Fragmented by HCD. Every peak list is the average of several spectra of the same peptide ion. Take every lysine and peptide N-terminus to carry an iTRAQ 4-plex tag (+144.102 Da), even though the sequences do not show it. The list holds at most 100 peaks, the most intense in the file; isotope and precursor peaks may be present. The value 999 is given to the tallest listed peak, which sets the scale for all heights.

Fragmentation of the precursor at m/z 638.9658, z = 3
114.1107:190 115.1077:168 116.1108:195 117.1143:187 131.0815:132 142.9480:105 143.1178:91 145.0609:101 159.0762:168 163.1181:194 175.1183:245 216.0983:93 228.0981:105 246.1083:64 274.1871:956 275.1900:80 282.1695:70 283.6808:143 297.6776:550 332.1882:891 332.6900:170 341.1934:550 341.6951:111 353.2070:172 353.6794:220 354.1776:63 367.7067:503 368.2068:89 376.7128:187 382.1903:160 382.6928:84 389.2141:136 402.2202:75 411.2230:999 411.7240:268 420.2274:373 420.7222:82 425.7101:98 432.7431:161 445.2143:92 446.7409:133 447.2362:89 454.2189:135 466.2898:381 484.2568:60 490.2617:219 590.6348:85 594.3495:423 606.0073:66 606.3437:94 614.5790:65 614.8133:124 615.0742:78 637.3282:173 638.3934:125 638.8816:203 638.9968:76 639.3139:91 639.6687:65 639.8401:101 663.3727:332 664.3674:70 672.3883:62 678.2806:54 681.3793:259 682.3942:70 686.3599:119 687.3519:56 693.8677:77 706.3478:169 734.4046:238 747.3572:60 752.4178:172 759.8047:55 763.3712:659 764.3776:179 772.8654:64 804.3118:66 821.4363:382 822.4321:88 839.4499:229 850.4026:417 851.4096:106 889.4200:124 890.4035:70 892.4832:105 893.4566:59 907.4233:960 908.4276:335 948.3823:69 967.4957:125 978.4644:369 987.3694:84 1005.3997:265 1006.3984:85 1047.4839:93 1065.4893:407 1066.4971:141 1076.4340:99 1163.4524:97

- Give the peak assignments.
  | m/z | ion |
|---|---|
| 175.1183 | y1 +R |
| 274.1871 | y2 +V |
| 389.2141 | y3 +D |
| 490.2617 | y4 +T |
| 637.3282 | y5 +F |
| 948.3823 | y8 +SGS(+79.97) |
| 1005.3997 | y9 +G |
| 1076.4340 | y10 +A |
| 282.1695 | b1 +H |
| 353.2070 | b2 +A |
| 466.2898 | b3 +L |
| 594.3495 | b4 +Q |
| 297.6776 | b4²⁺ |
| 681.3793 | b5 +S |
| 341.1934 | b5²⁺ |
| 752.4178 | b6 +A |
| 376.7128 | b6²⁺ |
| 839.4499 | b7 +S |
| 420.2274 | b7²⁺ |
| 967.4957 | b9 +AG |
| 484.2568 | b9²⁺ |
| 706.3478 | y6-H3PO4 |
| 353.6794 | y6-H3PO4²⁺ |
| 763.3712 | y7-H3PO4 |
| 382.1903 | y7-H3PO4²⁺ |
| 850.4026 | y8-H3PO4 |
| 425.7101 | y8-H3PO4²⁺ |
| 907.4233 | y9-H3PO4 |
| 454.2189 | y9-H3PO4²⁺ |
| 978.4644 | y10-H3PO4 |
| 1065.4893 | y11-H3PO4 |
| 663.3727 | b5-H2O |
| 332.1882 | b5-H2O²⁺ |
| 734.4046 | b6-H2O |
| 367.7067 | b6-H2O²⁺ |
| 821.4363 | b7-H2O |
| 411.2230 | b7-H2O²⁺ |
| 892.4832 | b8-H2O |
| 893.4566 | b8-NH3 |
| 446.7409 | b8-H2O²⁺ |
| 447.2362 | b8-NH3²⁺ |
| 131.0815 | internal-SA-CO |
| 145.0609 | internal-GS |
| 159.0762 | internal-SA |
| 216.0983 | internal-QS |
| 228.0981 | internal-SAS-H2O |
| 246.1083 | internal-SAS |
| 114.1107 | reporter |
| 115.1077 | reporter |
| 116.1108 | reporter |
| 117.1143 | reporter |
| 275.1900 | y2+i |
| 332.6900 | b5-H2O²⁺+i |
| 341.6951 | b5²⁺+i |
| 354.1776 | y6-H3PO4²⁺+i |
| 368.2068 | b6-H2O²⁺+i |
| 382.6928 | y7-H3PO4²⁺+i |
| 411.7240 | b7-H2O²⁺+i |
| 420.7222 | b7²⁺+i |
| 664.3674 | b5-H2O+i |
| 682.3942 | b5+i |
| 764.3776 | y7-H3PO4+i |
| 822.4321 | b7-H2O+i |
| 851.4096 | y8-H3PO4+i |
| 908.4276 | y9-H3PO4+i |
| 1006.3984 | y9+i |
| 1066.4971 | y11-H3PO4+i |

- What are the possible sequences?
  HALQSASAGSGS(+79.97)FTDVR
Estimated confidence: 0.98

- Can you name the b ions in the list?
  b1, b2, b3, b4, b5, b6, b7 and b9.

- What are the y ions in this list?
  y1, y2, y3, y4, y5, y8, y9 and y10.

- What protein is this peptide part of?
  Fibronectin (Fn1, P11276), residues 274 to 290.